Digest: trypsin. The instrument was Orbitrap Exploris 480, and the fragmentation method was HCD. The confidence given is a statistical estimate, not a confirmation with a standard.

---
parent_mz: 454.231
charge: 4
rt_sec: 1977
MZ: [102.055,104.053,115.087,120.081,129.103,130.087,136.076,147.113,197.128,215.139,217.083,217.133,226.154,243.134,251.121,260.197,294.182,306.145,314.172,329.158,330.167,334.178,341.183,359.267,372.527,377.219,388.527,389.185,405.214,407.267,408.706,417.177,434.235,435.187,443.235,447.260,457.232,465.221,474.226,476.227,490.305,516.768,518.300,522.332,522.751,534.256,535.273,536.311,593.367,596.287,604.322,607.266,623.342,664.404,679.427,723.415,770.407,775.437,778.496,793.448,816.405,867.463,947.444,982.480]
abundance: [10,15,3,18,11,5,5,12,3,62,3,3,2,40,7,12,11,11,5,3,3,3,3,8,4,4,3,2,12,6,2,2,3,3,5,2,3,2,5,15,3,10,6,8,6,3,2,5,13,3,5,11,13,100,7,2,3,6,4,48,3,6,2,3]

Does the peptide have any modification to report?
No reportable modification.

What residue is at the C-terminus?
K (lysine).

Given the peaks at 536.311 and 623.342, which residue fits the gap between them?
A residue mass of 87.032, that of serine (S), matches the observed gap of 87.031.

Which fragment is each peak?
[(147.113, "y1"), (294.182, "y2"), (407.267, "y3"), (536.311, "y4"), (623.342, "y5"), (770.407, "y6"), (867.463, "y7"), (434.235, "y7(2+)"), (604.322, "y10(2+)"), (607.266, "b5"), (947.444, "b8"), (474.226, "b8(2+)"), (522.751, "b9(2+)"), (596.287, "b10(2+)"), (129.103, "y1-18"), (130.087, "y1-17"), (518.300, "y4-18"), (465.221, "b8-18(2+)"), (251.121, "a2"), (329.158, "int(GRD)"), (330.167, "int(SEI)"), (341.183, "int(DPK)"), (476.227, "int(FGRD)"), (102.055, "immonium E"), (104.053, "immonium M"), (120.081, "immonium F")]

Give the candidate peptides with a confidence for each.
MFGRDPKDPFSEIFK (confidence 99%)

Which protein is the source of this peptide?
Heat shock protein Hsp20 (hsp20, Q6LZE5, Methanococcus maripaludis), residues 1 to 15.

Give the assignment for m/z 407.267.
Ion y3 is the peak at m/z 407.267: the last 3 residues (IFK), charge 1+.